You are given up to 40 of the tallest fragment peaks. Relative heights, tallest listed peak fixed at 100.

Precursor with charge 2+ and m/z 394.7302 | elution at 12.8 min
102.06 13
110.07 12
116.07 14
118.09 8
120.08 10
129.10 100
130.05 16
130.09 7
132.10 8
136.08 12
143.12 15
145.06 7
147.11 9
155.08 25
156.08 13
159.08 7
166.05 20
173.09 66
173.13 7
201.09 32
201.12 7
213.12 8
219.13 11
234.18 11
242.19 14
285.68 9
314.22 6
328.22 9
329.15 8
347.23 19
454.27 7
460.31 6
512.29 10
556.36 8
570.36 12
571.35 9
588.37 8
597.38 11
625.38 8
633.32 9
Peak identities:
imm. E: 102.06
y1: 118.09
a2: 173.09
b2: 201.09
y2-H2O: 201.12
y2: 219.13
y5-H2O^2: 285.68
b3: 329.15
y3: 347.23
y4: 460.31
y5-H2O: 570.36
y5-NH3: 571.35
y5: 588.37
Peptide candidates:
- AEQLKTV	90%
Modifications: none | Chemical formula: C34H61N9O12 | Precursor mass error: +2.4 ppm | Explained intensity: 35% | Precursor neutral mass: 787.446 Da | Order not shown by the fragments: A1-E2

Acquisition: This one is from Mus musculus. Take into account that no protease digestion was applied to these peptides. Fragmented using HCD.